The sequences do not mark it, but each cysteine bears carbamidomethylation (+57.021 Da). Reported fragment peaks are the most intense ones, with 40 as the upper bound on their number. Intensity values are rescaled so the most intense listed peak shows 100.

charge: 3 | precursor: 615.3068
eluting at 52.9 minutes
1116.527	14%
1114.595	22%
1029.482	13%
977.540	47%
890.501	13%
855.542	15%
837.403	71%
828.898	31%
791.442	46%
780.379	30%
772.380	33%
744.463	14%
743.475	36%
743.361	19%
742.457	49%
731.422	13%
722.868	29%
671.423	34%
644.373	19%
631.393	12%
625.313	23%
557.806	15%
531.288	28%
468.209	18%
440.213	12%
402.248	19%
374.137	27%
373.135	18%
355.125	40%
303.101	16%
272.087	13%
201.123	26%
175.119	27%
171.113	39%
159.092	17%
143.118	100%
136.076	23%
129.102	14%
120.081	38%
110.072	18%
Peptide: AVNDGSWHSVFLELNR
Probability: 0.99
Runners-up: none found
PTMs: none
Molecular formula: C82H122N24O25
Monoisotopic mass: 1842.9013 Da
Error: -1.5 ppm
Protein match: Protocadherin Fat 3 (FAT3, Q8TDW7)
Neutral mass: 1842.899 Da
Annotation: 110.07 [immonium H], 120.08 [immonium F], 143.12 [a2], 159.09 [immonium W], 171.11 [b2], 175.12 [y1], 402.25 [y3], 531.29 [y4], 557.81 [y9²⁺], 644.37 [y5], 722.87 [y12²⁺], 780.38 [y13²⁺], 791.44 [y6], 828.90 [y14-NH3²⁺], 837.40 [y14²⁺], 890.50 [y7], 977.54 [y8], 1114.60 [y9]

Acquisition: The analysed material came from Homo sapiens. Protein cleavage by trypsin. Fragmentation type: HCD.